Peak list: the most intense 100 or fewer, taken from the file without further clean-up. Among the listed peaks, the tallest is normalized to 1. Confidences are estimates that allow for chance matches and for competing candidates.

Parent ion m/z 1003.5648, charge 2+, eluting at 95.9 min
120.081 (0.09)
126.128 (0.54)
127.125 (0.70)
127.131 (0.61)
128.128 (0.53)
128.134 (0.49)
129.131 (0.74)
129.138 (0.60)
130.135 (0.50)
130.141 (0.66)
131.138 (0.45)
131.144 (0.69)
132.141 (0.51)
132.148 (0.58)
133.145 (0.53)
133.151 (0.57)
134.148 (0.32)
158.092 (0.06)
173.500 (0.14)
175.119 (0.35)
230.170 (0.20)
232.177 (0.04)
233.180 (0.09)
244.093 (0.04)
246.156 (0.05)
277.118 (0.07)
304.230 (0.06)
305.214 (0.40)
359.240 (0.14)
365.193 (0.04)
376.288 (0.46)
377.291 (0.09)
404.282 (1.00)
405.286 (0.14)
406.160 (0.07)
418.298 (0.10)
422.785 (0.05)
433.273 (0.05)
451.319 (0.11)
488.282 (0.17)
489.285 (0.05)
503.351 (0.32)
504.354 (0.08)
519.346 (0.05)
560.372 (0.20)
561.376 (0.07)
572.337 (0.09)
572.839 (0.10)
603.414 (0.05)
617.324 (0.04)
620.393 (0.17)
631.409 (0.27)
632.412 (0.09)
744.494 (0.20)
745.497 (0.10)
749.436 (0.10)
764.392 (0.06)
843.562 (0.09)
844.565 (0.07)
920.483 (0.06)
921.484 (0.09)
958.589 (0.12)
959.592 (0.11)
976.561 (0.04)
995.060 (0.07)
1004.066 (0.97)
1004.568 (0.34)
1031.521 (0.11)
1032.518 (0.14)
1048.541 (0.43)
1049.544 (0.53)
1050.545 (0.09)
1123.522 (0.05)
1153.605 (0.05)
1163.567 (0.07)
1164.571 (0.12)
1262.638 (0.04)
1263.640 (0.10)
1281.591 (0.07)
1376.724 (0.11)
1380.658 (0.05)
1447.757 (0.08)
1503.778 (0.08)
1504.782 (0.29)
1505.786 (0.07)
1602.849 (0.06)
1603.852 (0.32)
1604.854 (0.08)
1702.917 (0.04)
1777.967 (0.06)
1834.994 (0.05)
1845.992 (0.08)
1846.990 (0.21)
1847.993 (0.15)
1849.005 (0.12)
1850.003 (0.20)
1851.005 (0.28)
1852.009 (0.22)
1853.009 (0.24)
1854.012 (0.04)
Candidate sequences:
* (tmtpro)-VVGALVDQGVFEELAR [99%]
Modifications: a TMTpro tag on the N-terminus
Formula: C84[13C]7H149N21[15N]2O27
Error: -0.9 ppm
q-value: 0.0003
Protein match: TBC1 domain family member 9 (Tbc1d9, D3ZXE3)
Location: 637-652
Observed mass: 2005.115 Da
Fragment annotation: imm F 120.081; reporter 126.128; reporter 127.125; reporter 127.131; reporter 128.128; reporter 128.134; reporter 129.131; reporter 129.138; reporter 130.135; reporter 130.141; reporter 131.138; reporter 131.144; reporter 132.141; reporter 132.148; reporter 133.145; reporter 133.151; reporter 134.148; y1-NH3 158.092; y1 175.119; internal DQ 244.093; y2 246.156; internal FE 277.118; whole tag 305.214; y3 359.240; a1 376.288; a1 iso1 377.291; b1 404.282; b1 iso1 405.286; internal FEE 406.160; y4 488.282; y4 iso1 489.285; b2 503.351; b2 iso1 504.354; b3 560.372; b3 iso1 561.376; a4 603.414; y5 617.324; b4 631.409; b4 iso1 632.412; b5 744.494; b5 iso1 745.497; y6 764.392; b6 843.562; b6 iso1 844.565; y8 920.483; b7 958.589; b7 iso1 959.592; parent-NH3²⁺ 995.060; y9-NH3 1031.521; y9-NH3 iso1 1032.518; y9 1048.541; y9 iso1 1049.544; y9 iso2 1050.545; y10 1163.567; y11 1262.638; y14 1503.778; y15 1602.849

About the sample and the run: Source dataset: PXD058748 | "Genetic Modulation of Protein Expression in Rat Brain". The sample comes from Rattus norvegicus. Recorded for this sample: material: whole brain. Enzymatic digestion was performed using trypsin. Spectra were acquired by HCD fragmentation; the instrument was Orbitrap Fusion.